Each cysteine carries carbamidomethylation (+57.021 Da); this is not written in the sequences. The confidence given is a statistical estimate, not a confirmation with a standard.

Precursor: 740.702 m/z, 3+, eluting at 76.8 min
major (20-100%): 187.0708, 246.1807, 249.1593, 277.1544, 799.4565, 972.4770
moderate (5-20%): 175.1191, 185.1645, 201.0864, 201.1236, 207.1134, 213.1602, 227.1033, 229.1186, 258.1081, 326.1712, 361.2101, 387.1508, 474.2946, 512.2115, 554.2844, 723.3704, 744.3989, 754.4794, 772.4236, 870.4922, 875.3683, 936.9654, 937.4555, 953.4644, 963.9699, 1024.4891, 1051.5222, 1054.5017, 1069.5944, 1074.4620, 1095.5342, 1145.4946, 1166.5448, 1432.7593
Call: LYDISWFM[+15.9949]RNLNEYIAR
Match confidence: weak, 60%
Precursor neutral mass: 2219.084 Da
Fragment assignments:
a2: 249.16
b2: 277.15
y15^2: 972.48
y15-NH3^2: 963.97
y1: 175.12
y5^2: 326.17

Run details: Species in the dataset: Alteromonas macleodii and Ruegeria pomeroyi DSS-3. Sample conditions: strain: DSS-3; material: cells; medium: acetate. Digested with trypsin. The spectra were recorded on Orbitrap Fusion.